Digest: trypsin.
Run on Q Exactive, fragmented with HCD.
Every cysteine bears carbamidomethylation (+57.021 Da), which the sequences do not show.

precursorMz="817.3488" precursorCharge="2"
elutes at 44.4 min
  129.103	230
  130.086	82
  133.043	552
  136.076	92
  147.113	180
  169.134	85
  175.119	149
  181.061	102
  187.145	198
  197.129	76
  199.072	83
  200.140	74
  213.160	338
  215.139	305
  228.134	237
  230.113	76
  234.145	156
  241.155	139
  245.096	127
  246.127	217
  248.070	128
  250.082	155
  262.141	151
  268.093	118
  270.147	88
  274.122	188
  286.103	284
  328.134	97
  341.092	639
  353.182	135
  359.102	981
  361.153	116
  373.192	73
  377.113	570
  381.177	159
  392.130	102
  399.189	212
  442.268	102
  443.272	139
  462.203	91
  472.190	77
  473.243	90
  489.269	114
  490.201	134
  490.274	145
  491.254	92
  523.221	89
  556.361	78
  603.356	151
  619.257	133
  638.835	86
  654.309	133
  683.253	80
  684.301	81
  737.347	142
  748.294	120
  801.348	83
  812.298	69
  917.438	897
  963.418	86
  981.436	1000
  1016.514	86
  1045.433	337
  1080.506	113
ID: ESCLVPM[Oxidation]M[Oxidation]YQESK
Probability correct: 99%
Calculated mass: 1632.6834 Da
Precursor mass error: -0.2 ppm
Intensity explained: 45%
Bonds covered: 7 of 12
Measured neutral mass: 1632.683 Da
Matched peaks: 981.436 y8-CH4SO, 359.102 b3-H2O, 377.113 b3, 133.043 imm. C(cam), 1045.433 y8, 129.103 y1-H2O, 147.113 y1, 234.145 y2, 737.347 y6-CH4SO, 490.201 b4, 654.309 y5, 361.153 internal-SCL, 1080.506 y9-CH4SO, 392.130 internal-PM[Oxidation]M[Oxidation], 136.076 imm. Y, 462.203 a4, 523.221 y8^2, 199.072 b2-H2O, 801.348 y6, 130.086 y1-NH3, 683.253 internal-PM[Oxidation]M[Oxidation]YQ, 472.190 b4-H2O, 373.192 internal-CLV, 812.298 internal-PM[Oxidation]M[Oxidation]YQE